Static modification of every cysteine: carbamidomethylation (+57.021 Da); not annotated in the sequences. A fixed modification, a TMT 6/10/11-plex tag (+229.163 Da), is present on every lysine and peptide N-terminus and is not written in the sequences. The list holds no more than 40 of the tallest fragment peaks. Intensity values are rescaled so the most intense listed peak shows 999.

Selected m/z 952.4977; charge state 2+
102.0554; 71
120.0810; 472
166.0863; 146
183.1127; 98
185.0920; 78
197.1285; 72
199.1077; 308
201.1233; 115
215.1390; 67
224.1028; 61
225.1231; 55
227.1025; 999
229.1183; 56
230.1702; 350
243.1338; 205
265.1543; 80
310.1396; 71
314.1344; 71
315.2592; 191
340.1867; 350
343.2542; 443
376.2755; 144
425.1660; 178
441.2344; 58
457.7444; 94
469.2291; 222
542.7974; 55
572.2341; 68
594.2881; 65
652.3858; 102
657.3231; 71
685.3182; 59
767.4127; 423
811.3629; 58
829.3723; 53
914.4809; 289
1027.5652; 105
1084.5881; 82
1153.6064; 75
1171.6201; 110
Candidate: LPPDDFLGSPELEVF (confidence 99%)
Modified residues: only the fixed ones | Molecular formula: C87[13C]4H135N16[15N]O27 | Theoretical neutral mass: 1902.9818 Da | Error: -0.5 ppm | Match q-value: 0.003 | Source protein: Angiopoietin-related protein 7 (ANGPTL7, O43827) | Taxon: Homo sapiens | Termini: one end was not made by the enzyme | Order not shown by the fragments: P2-D4, P10-E13
Assigned peaks:
m/z 120.0810: immonium F
m/z 343.2542: b1
m/z 767.4127: b5
m/z 340.1867: int PEL
m/z 230.1702: whole tag
m/z 914.4809: b6
m/z 469.2291: int PELE
m/z 315.2592: a1
m/z 425.1660: int PPDD
m/z 166.0863: y1
m/z 1171.6201: b9
m/z 1027.5652: b7
m/z 652.3858: b4
m/z 1084.5881: b8
m/z 265.1543: y2
m/z 1153.6064: b9-H2O
m/z 314.1344: int SPE
m/z 310.1396: int PPD
m/z 102.0554: immonium E
m/z 572.2341: int PPDDF
m/z 685.3182: int PPDDFL

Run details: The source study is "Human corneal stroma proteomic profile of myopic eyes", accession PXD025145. Species of origin: Homo sapiens. Sample details: run type: fraction series; material: corneal stroma tissue (surgical lenticule); clinical group: myopia; tmt channels: low myopia (3 pools) and high myopia (3 pools); fraction: fraction 5. Digestion enzyme: trypsin. Instrument: Q Exactive (fragmentation by HCD).